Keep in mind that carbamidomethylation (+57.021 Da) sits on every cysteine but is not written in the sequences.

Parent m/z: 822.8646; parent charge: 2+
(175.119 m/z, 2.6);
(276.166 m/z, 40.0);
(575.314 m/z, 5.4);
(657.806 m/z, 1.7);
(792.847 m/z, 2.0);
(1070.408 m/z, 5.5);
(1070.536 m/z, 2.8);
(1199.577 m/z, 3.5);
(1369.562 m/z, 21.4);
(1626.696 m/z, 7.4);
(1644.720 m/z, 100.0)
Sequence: SGGEDESRHDALDTR, 90%
Modifications: none
Error: +0.7 ppm
Intensity explained: 95%
Cleavages seen: 6 of 14
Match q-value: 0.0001
Protein match: Disintegrin and metalloproteinase domain-containing protein 22 (ADAM22, Q9P0K1)
Protein positions: 59-73
Species: Homo sapiens
Residues the ladder does not order: S1-E4, S7-D10, A11-D13
Interpreted peaks: {"y1 +R": 175.119, "y2 +T": 276.166, "y5 +ALD": 575.314, "y9": 1070.536, "y10 +E": 1199.577, "y11(2+) +D": 657.806, "b10": 1070.408, "b13 +ALD": 1369.562, "prec": 1644.720}

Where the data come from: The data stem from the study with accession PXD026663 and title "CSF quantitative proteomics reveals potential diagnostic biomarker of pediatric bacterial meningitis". organism=Homo sapiens. Sample conditions: material: cerebrospinal fluid. The digestion used trypsin. The experiment used Q Exactive as its mass spectrometer. Processing: isotope clusters collapsed and converted to charge 1; other peaks left as measured.